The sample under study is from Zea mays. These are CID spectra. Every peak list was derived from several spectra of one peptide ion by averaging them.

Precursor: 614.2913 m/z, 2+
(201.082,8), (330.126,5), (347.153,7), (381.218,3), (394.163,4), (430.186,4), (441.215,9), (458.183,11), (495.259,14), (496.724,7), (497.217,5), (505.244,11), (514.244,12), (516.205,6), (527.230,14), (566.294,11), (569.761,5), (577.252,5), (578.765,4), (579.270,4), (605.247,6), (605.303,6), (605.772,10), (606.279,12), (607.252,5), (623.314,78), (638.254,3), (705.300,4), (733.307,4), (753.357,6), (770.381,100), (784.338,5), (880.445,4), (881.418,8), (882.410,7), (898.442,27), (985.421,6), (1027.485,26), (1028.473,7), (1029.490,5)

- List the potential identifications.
  AEEQFGANHPK
Conf.: 99%

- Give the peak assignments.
  201.082  b2
330.126  b3
381.218  y3
430.186  a4
441.215  y8-17^2+
458.183  b4
495.259  y4
505.244  y9-18^2+
514.244  y9^2+
566.294  y5
569.761  y10-18^2+
577.252  a5
578.765  y10^2+
579.270  y10^2+ 13C
605.247  b5
605.772  parent-17^2+
606.279  y6-17
623.314  y6
705.300  a7
733.307  b7
753.357  y7-17
770.381  y7
881.418  y8-17
882.410  y8-17 13C
898.442  y8
1027.485  y9
1028.473  y9 13C
1029.490  y9 13C2

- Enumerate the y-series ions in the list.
  y3, y4, y5, y6, y7, y8, y9 and y10.

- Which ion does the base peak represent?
  m/z 770.381 represents y7, namely the last 7 residues (FGANHPK), charge 1+.